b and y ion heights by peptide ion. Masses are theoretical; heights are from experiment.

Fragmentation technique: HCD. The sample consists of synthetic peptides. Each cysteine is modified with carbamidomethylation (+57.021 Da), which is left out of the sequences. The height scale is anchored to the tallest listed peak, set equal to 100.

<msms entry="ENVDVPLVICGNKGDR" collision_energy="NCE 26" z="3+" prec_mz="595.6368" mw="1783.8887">
<peaks>
  <peak mz="175.119" intensity="2" ion="y1"/>
  <peak mz="244.093" intensity="9" ion="b2"/>
  <peak mz="343.161" intensity="1" ion="b3"/>
  <peak mz="458.188" intensity="2" ion="b4"/>
  <peak mz="460.224" intensity="2" ion="y8^2+"/>
  <peak mz="509.759" intensity="5" ion="y9^2+"/>
  <peak mz="557.257" intensity="1" ion="b5"/>
  <peak mz="566.301" intensity="3" ion="y10^2+"/>
  <peak mz="614.827" intensity="100" ion="y11^2+"/>
  <peak mz="646.327" intensity="2" ion="y6"/>
  <peak mz="664.361" intensity="14" ion="y12^2+"/>
  <peak mz="721.875" intensity="31" ion="y13^2+"/>
  <peak mz="771.409" intensity="13" ion="y14^2+"/>
  <peak mz="806.357" intensity="5" ion="y7"/>
  <peak mz="919.441" intensity="6" ion="y8"/>
  <peak mz="1018.510" intensity="2" ion="y9"/>
  <peak mz="1228.647" intensity="1" ion="y11"/>
</peaks>
</msms>

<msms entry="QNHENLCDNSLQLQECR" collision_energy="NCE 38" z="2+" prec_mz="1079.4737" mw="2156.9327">
<peaks>
  <peak mz="175.119" intensity="28" ion="y1"/>
  <peak mz="243.109" intensity="8" ion="b2"/>
  <peak mz="335.150" intensity="100" ion="y2"/>
  <peak mz="380.168" intensity="34" ion="b3"/>
  <peak mz="464.192" intensity="57" ion="y3"/>
  <peak mz="509.210" intensity="12" ion="b4"/>
  <peak mz="592.251" intensity="48" ion="y4"/>
  <peak mz="623.253" intensity="12" ion="b5"/>
  <peak mz="705.335" intensity="45" ion="y5"/>
  <peak mz="736.337" intensity="4" ion="b6"/>
  <peak mz="833.393" intensity="33" ion="y6"/>
  <peak mz="946.477" intensity="25" ion="y7"/>
  <peak mz="958.423" intensity="4" ion="y15^2+"/>
  <peak mz="1033.510" intensity="29" ion="y8"/>
  <peak mz="1147.552" intensity="70" ion="y9"/>
  <peak mz="1262.579" intensity="26" ion="y10"/>
  <peak mz="1325.554" intensity="3" ion="b11"/>
  <peak mz="1422.610" intensity="45" ion="y11"/>
  <peak mz="1535.694" intensity="13" ion="y12"/>
  <peak mz="1649.737" intensity="13" ion="y13"/>
  <peak mz="1778.780" intensity="7" ion="y14"/>
</peaks>
</msms>

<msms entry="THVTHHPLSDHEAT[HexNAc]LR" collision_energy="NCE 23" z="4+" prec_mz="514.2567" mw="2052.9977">
<peaks>
  <peak mz="175.119" intensity="2" ion="y1"/>
  <peak mz="239.114" intensity="82" ion="b2"/>
  <peak mz="338.182" intensity="26" ion="b3"/>
  <peak mz="357.178" intensity="72" ion="b6^2+"/>
  <peak mz="421.539" intensity="25" ion="b11^3+"/>
  <peak mz="439.230" intensity="4" ion="b4"/>
  <peak mz="447.893" intensity="27" ion="y10^3+"/>
  <peak mz="462.246" intensity="17" ion="b8^2+"/>
  <peak mz="464.553" intensity="41" ion="b12^3+"/>
  <peak mz="465.238" intensity="13" ion="y6^2+"/>
  <peak mz="488.232" intensity="12" ion="b13^3+"/>
  <peak mz="493.579" intensity="23" ion="y11^3+"/>
  <peak mz="539.266" intensity="4" ion="y12^3+"/>
  <peak mz="563.275" intensity="28" ion="b10^2+"/>
  <peak mz="572.948" intensity="21" ion="y13^3+"/>
  <peak mz="576.289" intensity="34" ion="b5"/>
  <peak mz="592.330" intensity="4" ion="y3"/>
  <peak mz="605.971" intensity="100" ion="y14^3+"/>
  <peak mz="631.805" intensity="24" ion="b11^2+"/>
  <peak mz="663.367" intensity="32" ion="y4"/>
  <peak mz="671.336" intensity="81" ion="y10^2+"/>
  <peak mz="696.326" intensity="5" ion="b12^2+"/>
  <peak mz="713.348" intensity="29" ion="b6"/>
  <peak mz="739.865" intensity="4" ion="y11^2+"/>
  <peak mz="792.410" intensity="13" ion="y5"/>
</peaks>
</msms>

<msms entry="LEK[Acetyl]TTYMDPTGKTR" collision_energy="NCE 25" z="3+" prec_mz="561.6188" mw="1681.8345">
<peaks>
  <peak mz="243.134" intensity="17" ion="b2"/>
  <peak mz="330.195" intensity="55" ion="y6^2+"/>
  <peak mz="387.709" intensity="7" ion="y7^2+"/>
  <peak mz="413.239" intensity="16" ion="b3"/>
  <peak mz="453.229" intensity="6" ion="y8^2+"/>
  <peak mz="461.283" intensity="6" ion="y4"/>
  <peak mz="514.287" intensity="4" ion="b4"/>
  <peak mz="534.761" intensity="12" ion="y9^2+"/>
  <peak mz="585.285" intensity="24" ion="y10^2+"/>
  <peak mz="615.335" intensity="2" ion="b5"/>
  <peak mz="635.808" intensity="63" ion="y11^2+"/>
  <peak mz="659.383" intensity="27" ion="y6"/>
  <peak mz="720.861" intensity="100" ion="y12^2+"/>
  <peak mz="774.410" intensity="11" ion="y7"/>
  <peak mz="778.398" intensity="8" ion="b6"/>
  <peak mz="785.383" intensity="32" ion="y13^2+"/>
  <peak mz="905.451" intensity="6" ion="y8"/>
  <peak mz="1024.466" intensity="5" ion="b8"/>
  <peak mz="1068.514" intensity="2" ion="y9"/>
  <peak mz="1169.562" intensity="2" ion="y10"/>
</peaks>
</msms>

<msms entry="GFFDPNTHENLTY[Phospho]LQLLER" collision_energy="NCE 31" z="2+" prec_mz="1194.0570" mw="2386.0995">
<peaks>
  <peak mz="175.119" intensity="12" ion="y1"/>
  <peak mz="205.097" intensity="3" ion="b2"/>
  <peak mz="304.162" intensity="6" ion="y2"/>
  <peak mz="417.246" intensity="11" ion="y3"/>
  <peak mz="530.330" intensity="8" ion="y4"/>
  <peak mz="658.388" intensity="6" ion="y5"/>
  <peak mz="771.472" intensity="6" ion="y6"/>
  <peak mz="804.893" intensity="9" ion="y12^2+"/>
  <peak mz="855.417" intensity="7" ion="y13^2+"/>
  <peak mz="916.395" intensity="6" ion="b8"/>
  <peak mz="960.964" intensity="100" ion="y15^2+"/>
  <peak mz="1014.502" intensity="6" ion="y7"/>
  <peak mz="1018.478" intensity="9" ion="y16^2+"/>
  <peak mz="1045.437" intensity="7" ion="b9"/>
  <peak mz="1092.012" intensity="6" ion="y17^2+"/>
  <peak mz="1115.550" intensity="14" ion="y8"/>
  <peak mz="1159.480" intensity="2" ion="b10"/>
  <peak mz="1228.634" intensity="8" ion="y9"/>
  <peak mz="1272.564" intensity="2" ion="b11"/>
  <peak mz="1342.677" intensity="16" ion="y10"/>
  <peak mz="1471.719" intensity="7" ion="y11"/>
  <peak mz="1608.778" intensity="8" ion="y12"/>
  <peak mz="1709.826" intensity="2" ion="y13"/>
</peaks>
</msms>

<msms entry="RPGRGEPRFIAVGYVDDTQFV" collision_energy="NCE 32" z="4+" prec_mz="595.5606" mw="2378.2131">
<peaks>
  <peak mz="118.086" intensity="5" ion="y1"/>
  <peak mz="254.161" intensity="2" ion="b2"/>
  <peak mz="265.155" intensity="30" ion="y2"/>
  <peak mz="327.178" intensity="9" ion="b6^2+"/>
  <peak mz="453.754" intensity="1" ion="b8^2+"/>
  <peak mz="465.265" intensity="5" ion="b13^3+"/>
  <peak mz="519.620" intensity="30" ion="b14^3+"/>
  <peak mz="552.642" intensity="28" ion="b15^3+"/>
  <peak mz="590.985" intensity="46" ion="b16^3+"/>
  <peak mz="619.349" intensity="1" ion="b11^2+"/>
  <peak mz="629.327" intensity="100" ion="b17^3+"/>
  <peak mz="653.348" intensity="1" ion="b6"/>
  <peak mz="663.010" intensity="29" ion="b18^3+"/>
  <peak mz="668.883" intensity="2" ion="b12^2+"/>
  <peak mz="690.353" intensity="2" ion="y18^3+"/>
  <peak mz="697.394" intensity="8" ion="b13^2+"/>
  <peak mz="705.696" intensity="38" ion="b19^3+"/>
  <peak mz="778.926" intensity="11" ion="b14^2+"/>
  <peak mz="828.460" intensity="6" ion="b15^2+"/>
  <peak mz="885.974" intensity="7" ion="b16^2+"/>
  <peak mz="943.487" intensity="6" ion="b17^2+"/>
  <peak mz="994.011" intensity="1" ion="b18^2+"/>
  <peak mz="1058.040" intensity="1" ion="b19^2+"/>
</peaks>
</msms>

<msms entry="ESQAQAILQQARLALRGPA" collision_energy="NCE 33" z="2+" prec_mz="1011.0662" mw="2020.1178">
<peaks>
  <peak mz="187.108" intensity="16" ion="y2"/>
  <peak mz="244.129" intensity="10" ion="y3"/>
  <peak mz="345.140" intensity="16" ion="b3"/>
  <peak mz="400.230" intensity="12" ion="y4"/>
  <peak mz="416.178" intensity="19" ion="b4"/>
  <peak mz="513.314" intensity="10" ion="y5"/>
  <peak mz="544.236" intensity="11" ion="b5"/>
  <peak mz="584.352" intensity="16" ion="y6"/>
  <peak mz="590.849" intensity="5" ion="y11^2+"/>
  <peak mz="615.273" intensity="34" ion="b6"/>
  <peak mz="647.391" intensity="7" ion="y12^2+"/>
  <peak mz="697.436" intensity="16" ion="y7"/>
  <peak mz="703.933" intensity="7" ion="y13^2+"/>
  <peak mz="728.357" intensity="18" ion="b7"/>
  <peak mz="739.452" intensity="8" ion="y14^2+"/>
  <peak mz="803.481" intensity="7" ion="y15^2+"/>
  <peak mz="839.000" intensity="11" ion="y16^2+"/>
  <peak mz="841.441" intensity="6" ion="b8"/>
  <peak mz="889.505" intensity="87" ion="b16^2+"/>
  <peak mz="903.029" intensity="6" ion="y17^2+"/>
  <peak mz="918.016" intensity="19" ion="b17^2+"/>
  <peak mz="924.574" intensity="3" ion="y9"/>
  <peak mz="946.545" intensity="100" ion="y18^2+"/>
  <peak mz="966.542" intensity="16" ion="b18^2+"/>
  <peak mz="1097.559" intensity="4" ion="b10"/>
  <peak mz="1293.775" intensity="6" ion="y12"/>
  <peak mz="1324.697" intensity="6" ion="b12"/>
  <peak mz="1477.896" intensity="3" ion="y14"/>
  <peak mz="1508.818" intensity="4" ion="b14"/>
  <peak mz="1621.902" intensity="5" ion="b15"/>
</peaks>
</msms>

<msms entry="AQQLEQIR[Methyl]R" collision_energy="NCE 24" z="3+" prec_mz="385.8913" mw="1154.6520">
<peaks>
  <peak mz="175.119" intensity="3" ion="y1"/>
  <peak mz="200.103" intensity="11" ion="b2"/>
  <peak mz="293.693" intensity="4" ion="y4^2+"/>
  <peak mz="328.162" intensity="1" ion="b3"/>
  <peak mz="358.214" intensity="8" ion="y5^2+"/>
  <peak mz="414.756" intensity="24" ion="y6^2+"/>
  <peak mz="478.785" intensity="100" ion="y7^2+"/>
  <peak mz="542.815" intensity="10" ion="y8^2+"/>
</peaks>
</msms>

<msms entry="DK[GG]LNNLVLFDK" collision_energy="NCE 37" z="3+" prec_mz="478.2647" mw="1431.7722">
<peaks>
  <peak mz="147.113" intensity="42" ion="y1"/>
  <peak mz="262.140" intensity="100" ion="y2"/>
  <peak mz="293.153" intensity="2" ion="b4^2+"/>
  <peak mz="350.175" intensity="4" ion="b5^2+"/>
  <peak mz="358.172" intensity="18" ion="b2"/>
  <peak mz="409.208" intensity="96" ion="y3"/>
  <peak mz="471.256" intensity="21" ion="b3"/>
  <peak mz="522.292" intensity="95" ion="y4"/>
  <peak mz="585.299" intensity="19" ion="b4"/>
  <peak mz="621.361" intensity="61" ion="y5"/>
  <peak mz="699.342" intensity="33" ion="b5"/>
  <peak mz="734.445" intensity="5" ion="y6"/>
  <peak mz="812.426" intensity="7" ion="b6"/>
  <peak mz="848.488" intensity="2" ion="y7"/>
</peaks>
</msms>

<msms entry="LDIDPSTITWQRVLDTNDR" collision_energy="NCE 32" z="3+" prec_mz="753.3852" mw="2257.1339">
<peaks>
  <peak mz="175.119" intensity="8" ion="y1"/>
  <peak mz="229.118" intensity="27" ion="b2"/>
  <peak mz="342.202" intensity="3" ion="b3"/>
  <peak mz="457.229" intensity="7" ion="b4"/>
  <peak mz="505.237" intensity="16" ion="y4"/>
  <peak mz="620.263" intensity="2" ion="y5"/>
  <peak mz="651.831" intensity="2" ion="y10^2+"/>
  <peak mz="702.355" intensity="8" ion="y11^2+"/>
  <peak mz="758.897" intensity="7" ion="y12^2+"/>
  <peak mz="809.421" intensity="7" ion="y13^2+"/>
  <peak mz="852.937" intensity="10" ion="y14^2+"/>
  <peak mz="901.463" intensity="100" ion="y15^2+"/>
  <peak mz="958.977" intensity="22" ion="y16^2+"/>
  <peak mz="1015.519" intensity="10" ion="y17^2+"/>
  <peak mz="1073.032" intensity="7" ion="y18^2+"/>
</peaks>
</msms>

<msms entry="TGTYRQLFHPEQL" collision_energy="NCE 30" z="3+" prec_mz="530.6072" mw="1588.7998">
<peaks>
  <peak mz="132.102" intensity="79" ion="y1"/>
  <peak mz="159.076" intensity="47" ion="b2"/>
  <peak mz="260.124" intensity="5" ion="b3"/>
  <peak mz="260.160" intensity="11" ion="y2"/>
  <peak mz="354.177" intensity="7" ion="b6^2+"/>
  <peak mz="410.719" intensity="4" ion="b7^2+"/>
  <peak mz="486.256" intensity="25" ion="y4"/>
  <peak mz="552.783" intensity="25" ion="b9^2+"/>
  <peak mz="601.309" intensity="8" ion="b10^2+"/>
  <peak mz="623.315" intensity="5" ion="y5"/>
  <peak mz="665.831" intensity="100" ion="b11^2+"/>
  <peak mz="707.347" intensity="13" ion="b6"/>
  <peak mz="716.373" intensity="41" ion="y11^2+"/>
  <peak mz="729.860" intensity="87" ion="b12^2+"/>
  <peak mz="744.883" intensity="26" ion="y12^2+"/>
  <peak mz="820.431" intensity="6" ion="b7"/>
  <peak mz="967.500" intensity="22" ion="b8"/>
  <peak mz="1104.558" intensity="31" ion="b9"/>
</peaks>
</msms>